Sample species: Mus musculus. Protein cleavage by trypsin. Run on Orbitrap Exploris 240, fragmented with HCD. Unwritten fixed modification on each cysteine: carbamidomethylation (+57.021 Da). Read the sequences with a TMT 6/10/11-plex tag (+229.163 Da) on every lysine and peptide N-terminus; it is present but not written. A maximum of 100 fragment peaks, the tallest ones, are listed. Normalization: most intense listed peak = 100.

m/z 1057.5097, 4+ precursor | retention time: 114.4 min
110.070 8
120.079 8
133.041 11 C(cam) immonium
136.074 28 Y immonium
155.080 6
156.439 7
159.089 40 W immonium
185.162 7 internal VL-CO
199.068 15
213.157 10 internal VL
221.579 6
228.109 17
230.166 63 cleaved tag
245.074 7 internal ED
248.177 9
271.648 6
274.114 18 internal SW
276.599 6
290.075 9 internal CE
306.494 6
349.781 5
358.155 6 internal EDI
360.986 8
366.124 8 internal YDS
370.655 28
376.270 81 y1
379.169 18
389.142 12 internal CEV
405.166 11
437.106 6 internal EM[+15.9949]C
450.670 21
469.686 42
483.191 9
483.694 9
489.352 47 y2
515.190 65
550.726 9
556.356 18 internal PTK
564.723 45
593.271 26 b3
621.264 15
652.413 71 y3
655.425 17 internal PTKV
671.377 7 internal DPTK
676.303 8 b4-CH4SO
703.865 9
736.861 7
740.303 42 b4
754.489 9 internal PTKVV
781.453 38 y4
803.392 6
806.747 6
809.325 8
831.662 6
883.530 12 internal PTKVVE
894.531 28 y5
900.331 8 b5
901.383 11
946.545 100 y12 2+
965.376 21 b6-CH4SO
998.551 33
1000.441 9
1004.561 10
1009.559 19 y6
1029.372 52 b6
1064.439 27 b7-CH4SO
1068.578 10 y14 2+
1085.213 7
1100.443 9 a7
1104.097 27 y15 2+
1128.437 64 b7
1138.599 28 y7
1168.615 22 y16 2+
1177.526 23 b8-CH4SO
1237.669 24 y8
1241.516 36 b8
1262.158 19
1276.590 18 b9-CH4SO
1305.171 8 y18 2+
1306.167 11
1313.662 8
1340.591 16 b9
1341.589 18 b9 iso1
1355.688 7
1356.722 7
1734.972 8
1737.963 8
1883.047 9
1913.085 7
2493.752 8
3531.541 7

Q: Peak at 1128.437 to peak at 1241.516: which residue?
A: A gap of 113.079 fits leucine or isoleucine (L/I), residue mass 113.084.

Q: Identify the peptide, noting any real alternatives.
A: M[+15.9949]SEM[+15.9949]CEVLVYDSWEAEDPTKVVEDIEYLK
Estimated probability: 99%

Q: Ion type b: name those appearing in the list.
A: b3, b4, b5, b6, b7, b8 and b9.